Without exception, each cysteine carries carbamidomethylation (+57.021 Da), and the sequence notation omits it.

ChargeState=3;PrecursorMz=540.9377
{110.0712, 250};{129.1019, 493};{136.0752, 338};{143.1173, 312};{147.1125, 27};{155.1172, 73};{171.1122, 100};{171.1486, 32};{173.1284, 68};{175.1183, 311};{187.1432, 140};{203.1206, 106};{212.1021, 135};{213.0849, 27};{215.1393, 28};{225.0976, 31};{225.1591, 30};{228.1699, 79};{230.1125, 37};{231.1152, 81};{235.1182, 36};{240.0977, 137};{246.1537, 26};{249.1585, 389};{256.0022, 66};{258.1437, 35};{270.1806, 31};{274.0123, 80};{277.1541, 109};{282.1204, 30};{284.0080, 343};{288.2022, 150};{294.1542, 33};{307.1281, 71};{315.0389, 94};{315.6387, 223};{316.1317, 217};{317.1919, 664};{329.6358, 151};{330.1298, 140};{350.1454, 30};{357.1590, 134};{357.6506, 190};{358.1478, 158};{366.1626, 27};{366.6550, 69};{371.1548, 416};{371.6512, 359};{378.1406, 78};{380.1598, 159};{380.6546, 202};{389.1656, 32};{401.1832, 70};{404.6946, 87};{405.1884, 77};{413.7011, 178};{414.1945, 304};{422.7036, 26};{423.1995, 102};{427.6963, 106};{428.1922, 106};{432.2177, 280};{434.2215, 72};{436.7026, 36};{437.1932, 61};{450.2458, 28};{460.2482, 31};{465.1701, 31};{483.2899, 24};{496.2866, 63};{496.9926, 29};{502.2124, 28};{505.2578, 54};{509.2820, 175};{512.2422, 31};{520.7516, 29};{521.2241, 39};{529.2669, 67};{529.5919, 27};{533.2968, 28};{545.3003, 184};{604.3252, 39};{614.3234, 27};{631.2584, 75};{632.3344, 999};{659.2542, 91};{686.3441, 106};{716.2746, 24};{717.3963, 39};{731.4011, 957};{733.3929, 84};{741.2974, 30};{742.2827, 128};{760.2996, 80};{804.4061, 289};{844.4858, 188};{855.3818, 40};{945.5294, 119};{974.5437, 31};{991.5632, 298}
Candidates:
  QEHSGHTIVSLDAAR | 99%
Formula: C67H109N23O24
Precursor mass error: -6.4 ppm
Bond coverage: 9 of 14
Observed mass: 1619.791 Da
Assignments:
  110.07 immonium H
  175.12 y1
  230.11 a2
  240.10 b2-H2O
  246.15 y2
  282.12 int. HSG
  317.19 y3
  329.64 b6-H2O(2+)
  330.13 b6-NH3(2+)
  378.14 b3-NH3
  380.16 b7-H2O(2+)
  380.65 b7-NH3(2+)
  389.17 b7(2+)
  432.22 y4
  436.70 b8-H2O(2+)
  437.19 b8-NH3(2+)
  465.17 b4-NH3
  545.30 y5
  614.32 y6-H2O
  632.33 y6
  659.25 b6-NH3
  731.40 y7
  760.30 b7-NH3
  844.49 y8
  945.53 y9

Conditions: Organism(s): Homo sapiens. Peptides were fragmented with HCD.